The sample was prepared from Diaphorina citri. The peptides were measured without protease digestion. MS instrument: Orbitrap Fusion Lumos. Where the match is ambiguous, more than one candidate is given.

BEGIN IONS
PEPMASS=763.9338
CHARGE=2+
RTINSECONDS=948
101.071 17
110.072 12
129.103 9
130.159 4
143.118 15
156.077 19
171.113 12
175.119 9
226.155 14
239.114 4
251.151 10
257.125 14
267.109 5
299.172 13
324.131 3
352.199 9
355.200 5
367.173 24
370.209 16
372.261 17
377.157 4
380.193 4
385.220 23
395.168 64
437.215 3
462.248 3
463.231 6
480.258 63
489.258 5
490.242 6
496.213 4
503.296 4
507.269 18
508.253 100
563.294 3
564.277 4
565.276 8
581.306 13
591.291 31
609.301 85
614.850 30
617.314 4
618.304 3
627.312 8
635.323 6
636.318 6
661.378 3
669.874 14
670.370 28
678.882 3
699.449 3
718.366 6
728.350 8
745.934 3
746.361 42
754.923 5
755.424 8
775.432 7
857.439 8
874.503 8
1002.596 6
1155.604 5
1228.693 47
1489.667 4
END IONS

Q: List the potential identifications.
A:
* GIQPEKVNTSTPKK - high, 99%

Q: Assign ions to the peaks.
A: [(101.071, "immonium Q"), (129.103, "y1-H2O"), (143.118, "a2"), (171.113, "b2"), (299.172, "b3"), (355.200, "internal PEK"), (372.261, "y3"), (614.850, "y11++"), (669.874, "y12-H2O++"), (670.370, "y12-NH3++"), (678.882, "y12++"), (754.923, "parent-H2O++"), (755.424, "parent-NH3++"), (775.432, "y7"), (874.503, "y8"), (1002.596, "y9"), (1155.604, "b11"), (1228.693, "y11")]